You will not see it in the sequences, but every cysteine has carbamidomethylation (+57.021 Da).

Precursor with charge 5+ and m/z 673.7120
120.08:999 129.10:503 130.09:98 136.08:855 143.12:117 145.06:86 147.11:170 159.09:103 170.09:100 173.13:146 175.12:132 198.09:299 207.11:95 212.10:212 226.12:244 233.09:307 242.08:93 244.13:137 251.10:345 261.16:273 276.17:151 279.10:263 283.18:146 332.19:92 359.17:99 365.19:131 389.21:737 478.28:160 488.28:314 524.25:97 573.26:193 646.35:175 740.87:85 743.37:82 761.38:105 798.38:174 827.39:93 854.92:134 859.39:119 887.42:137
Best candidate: YDPNFKLEDKDM(ox)HQAM(ox)FFGLGSDGTVGANK
ID confidence: probable, 90%
Not ruled out: n/a
Formula: C147H218N38O49S2
Theoretical neutral mass: 3363.5176 Da
Mass error: +1.8 ppm
Matched intensity: 65%
Backbone bonds with an ion: 8 of 29
Source protein: Pyruvate ferredoxin/flavodoxin oxidoreductase family protein (TDE_0665, Q73PY0)
Protein positions: 414-443
Protein's organism: Treponema denticola
Ion assignments: 147.11: y1, 261.16: y2, 332.19: y3, 389.21: y4, 488.28: y5, 646.35: y7, 761.38: y8, 279.10: b2, 129.10: y1-H2O, 130.09: y1-NH3, 244.13: y2-NH3, 743.37: y8-H2O, 887.42: y10-H2O, 251.10: a2, 145.06: internal GS, 212.10: internal PN, 359.17: internal PNF, 120.08: imm F, 136.08: imm Y

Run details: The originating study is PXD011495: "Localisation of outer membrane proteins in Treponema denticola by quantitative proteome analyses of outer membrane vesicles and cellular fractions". The biological source of the sample is Treponema denticola ATCC 35405. Cleavage enzyme: trypsin. Note that the data were acquired on Q Exactive with HCD fragmentation.